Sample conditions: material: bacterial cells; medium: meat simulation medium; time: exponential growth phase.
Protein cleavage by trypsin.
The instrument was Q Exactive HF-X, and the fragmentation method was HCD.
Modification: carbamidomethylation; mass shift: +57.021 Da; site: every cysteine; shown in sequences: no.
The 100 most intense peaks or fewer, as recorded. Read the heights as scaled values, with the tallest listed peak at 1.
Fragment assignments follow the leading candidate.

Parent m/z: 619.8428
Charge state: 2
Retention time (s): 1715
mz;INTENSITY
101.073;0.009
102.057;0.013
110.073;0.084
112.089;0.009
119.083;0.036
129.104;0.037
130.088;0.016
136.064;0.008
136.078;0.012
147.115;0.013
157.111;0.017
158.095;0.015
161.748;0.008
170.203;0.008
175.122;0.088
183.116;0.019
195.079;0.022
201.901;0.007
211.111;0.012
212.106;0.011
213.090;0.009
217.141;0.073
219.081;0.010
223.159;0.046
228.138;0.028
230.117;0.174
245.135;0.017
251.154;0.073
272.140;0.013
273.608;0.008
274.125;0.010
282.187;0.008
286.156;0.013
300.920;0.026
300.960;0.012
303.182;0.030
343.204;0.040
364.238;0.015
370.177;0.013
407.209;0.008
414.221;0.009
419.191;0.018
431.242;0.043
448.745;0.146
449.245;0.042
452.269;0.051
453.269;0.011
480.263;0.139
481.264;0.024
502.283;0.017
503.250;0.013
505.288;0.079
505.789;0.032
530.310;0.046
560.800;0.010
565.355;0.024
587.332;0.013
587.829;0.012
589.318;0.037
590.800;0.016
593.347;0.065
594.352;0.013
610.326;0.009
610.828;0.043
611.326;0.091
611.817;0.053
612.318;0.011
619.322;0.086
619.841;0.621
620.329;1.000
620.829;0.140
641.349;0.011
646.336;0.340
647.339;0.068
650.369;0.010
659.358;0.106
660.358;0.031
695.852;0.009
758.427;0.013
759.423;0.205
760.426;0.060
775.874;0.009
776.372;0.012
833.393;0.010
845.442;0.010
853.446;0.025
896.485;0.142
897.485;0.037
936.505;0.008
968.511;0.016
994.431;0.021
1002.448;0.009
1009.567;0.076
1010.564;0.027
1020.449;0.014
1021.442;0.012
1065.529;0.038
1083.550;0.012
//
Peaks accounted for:
- 175.12: y1+
- 303.18: y2+
- 431.24: y3+
- 502.28: y4+
- 589.32: y5+
- 646.34: y6+
- 759.42: y7+
- 896.49: y8+
- 448.75: y8++
- 1009.57: y9+
- 505.29: y9++
- 230.12: b2+
- 343.20: b3+
- 480.26: b4+
- 593.35: b5+
- 650.37: b6+
- 936.51: b9+
- 157.11: y1-H2O+
- 158.10: y1-NH3+
- 286.16: y2-NH3+
- 414.22: y3-NH3+
- 560.80: y10-NH3++
- 212.11: b2-H2O+
- 213.09: b2-NH3+
- 452.27: a4+
- 565.36: a5+
- 611.33: prec-NH3++
- 619.84: prec++
- 223.16: internal LH-CO
- 251.15: internal LH
- 364.24: internal LHI
- 101.07: imm. Q
- 110.07: imm. H
- 112.09: imm. R-NH3
- 449.25: y8++ 13C
- 453.27: a4+ 13C
- 481.26: b4+ 13C
- 505.79: y9++ 13C
- 594.35: b5+ 13C
- 647.34: y6+ 13C
- 760.43: y7+ 13C
- 897.49: y8+ 13C
- 1010.56: y9+ 13C
Top hit: TQLHIGSAQQR
Confidence: 99%
Other possibilities: none
Modified residues: none | Error: +14.8 ppm | Share of listed intensity explained: 58% | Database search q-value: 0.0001 | Order not shown by the fragments: T1-Q2